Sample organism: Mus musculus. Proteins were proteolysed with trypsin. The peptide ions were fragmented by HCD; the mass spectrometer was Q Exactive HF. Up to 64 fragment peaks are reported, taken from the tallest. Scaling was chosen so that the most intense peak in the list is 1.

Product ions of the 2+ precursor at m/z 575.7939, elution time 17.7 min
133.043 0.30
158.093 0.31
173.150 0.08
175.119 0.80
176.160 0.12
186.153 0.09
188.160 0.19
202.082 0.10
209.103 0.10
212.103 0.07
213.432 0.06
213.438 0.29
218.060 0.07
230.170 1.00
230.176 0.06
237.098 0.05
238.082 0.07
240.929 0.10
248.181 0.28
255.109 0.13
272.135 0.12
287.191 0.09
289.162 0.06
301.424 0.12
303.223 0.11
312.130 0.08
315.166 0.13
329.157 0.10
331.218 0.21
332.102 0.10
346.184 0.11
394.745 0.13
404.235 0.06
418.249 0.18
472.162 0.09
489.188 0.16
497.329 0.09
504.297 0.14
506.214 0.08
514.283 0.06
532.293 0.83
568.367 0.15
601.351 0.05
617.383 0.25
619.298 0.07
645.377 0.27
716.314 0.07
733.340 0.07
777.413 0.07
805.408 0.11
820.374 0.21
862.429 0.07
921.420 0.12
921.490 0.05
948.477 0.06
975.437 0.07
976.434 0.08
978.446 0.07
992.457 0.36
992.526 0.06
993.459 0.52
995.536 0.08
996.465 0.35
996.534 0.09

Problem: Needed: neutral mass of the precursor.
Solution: That works out to 1149.573 Da: (m/z − 1.00728) × 2.

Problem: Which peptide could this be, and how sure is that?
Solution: [TMT6plex]-TSNLC[Carbamidomethyl]GNR 0.90

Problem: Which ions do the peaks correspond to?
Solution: whole tag at 230.170 | b3+ at 532.293 | y1+ at 175.119 | y1-NH3+ at 158.093 | Imm-C(cam) at 133.043 | b4+ at 645.377 | a4+ at 617.383 | b1+ at 331.218 | y7+ at 820.374 | b2+ at 418.249 | y4-NH3+ at 489.188 | a3+ at 504.297 | int. SNL at 315.166 | y2-NH3+ at 272.135 | b5+ at 805.408 | y3+ at 346.184 | a1+ at 303.223 | y3-NH3+ at 329.157 | int. C[Carbamidomethyl]GN at 332.102 | y4+ at 506.214 | a5+ at 777.413 | y6+ at 733.340 | b6+ at 862.429 | y6-NH3+ at 716.314 | y5+ at 619.298 | b3-H2O+ at 514.283 | y2+ at 289.162